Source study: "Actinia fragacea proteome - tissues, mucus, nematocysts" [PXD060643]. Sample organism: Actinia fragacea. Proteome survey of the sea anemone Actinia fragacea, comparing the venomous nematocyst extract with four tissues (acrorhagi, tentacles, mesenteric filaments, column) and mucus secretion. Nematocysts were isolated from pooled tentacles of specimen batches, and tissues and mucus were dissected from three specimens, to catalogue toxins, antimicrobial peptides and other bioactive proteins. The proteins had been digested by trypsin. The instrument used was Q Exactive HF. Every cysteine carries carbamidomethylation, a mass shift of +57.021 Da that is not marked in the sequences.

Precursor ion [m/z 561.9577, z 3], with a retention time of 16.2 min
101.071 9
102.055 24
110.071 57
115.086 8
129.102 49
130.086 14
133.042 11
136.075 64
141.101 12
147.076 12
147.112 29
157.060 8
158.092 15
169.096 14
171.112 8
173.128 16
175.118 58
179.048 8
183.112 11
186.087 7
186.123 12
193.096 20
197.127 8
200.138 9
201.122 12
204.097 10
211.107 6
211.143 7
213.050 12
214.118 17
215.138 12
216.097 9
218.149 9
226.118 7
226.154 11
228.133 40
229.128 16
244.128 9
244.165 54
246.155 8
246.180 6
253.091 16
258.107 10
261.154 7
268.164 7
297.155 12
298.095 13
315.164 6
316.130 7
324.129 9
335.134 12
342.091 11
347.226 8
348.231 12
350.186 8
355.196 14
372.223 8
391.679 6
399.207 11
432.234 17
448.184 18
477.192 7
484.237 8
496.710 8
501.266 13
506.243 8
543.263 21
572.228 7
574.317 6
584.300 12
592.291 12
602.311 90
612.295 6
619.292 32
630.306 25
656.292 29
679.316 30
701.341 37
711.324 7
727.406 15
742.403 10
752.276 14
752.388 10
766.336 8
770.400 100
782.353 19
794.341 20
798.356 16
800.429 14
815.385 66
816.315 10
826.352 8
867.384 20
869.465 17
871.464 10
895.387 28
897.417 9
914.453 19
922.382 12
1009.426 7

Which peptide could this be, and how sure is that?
{"KSGVTEPAVNAEQEPK": "99%"}

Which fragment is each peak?
101.071 (immonium Q), 102.055 (immonium E), 129.102 (y1-H2O), 130.086 (y1-NH3), 147.112 (y1), 226.118 (int SGV-H2O), 226.154 (y2-H2O), 228.133 (b5-H2O^2), 244.128 (int SGV), 244.165 (y2), 268.164 (int PAV), 350.186 (b7^2), 355.196 (b4-NH3), 372.223 (b4), 484.237 (y4-NH3), 501.266 (y4), 574.317 (a6), 584.300 (b6-H2O), 602.311 (b6), 612.295 (y5-H2O), 630.306 (y5), 701.341 (y6), 742.403 (a8), 752.388 (b8-H2O), 770.400 (b8), 798.356 (y7-NH3), 815.385 (y7), 869.465 (b9), 914.453 (y8)

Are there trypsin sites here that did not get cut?
Number missed: 1, directly after K1.

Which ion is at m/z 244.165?
At m/z 244.165 the ion is y2, which denotes the last 2 residues (PK), charge 1+.

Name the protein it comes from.
Neurofilament heavy polypeptide-like (LOC116292347, A0A6P8HI19, Actinia tenebrosa), residues 91 to 106.

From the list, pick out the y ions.
y1, y2, y4, y5, y6, y7 and y8.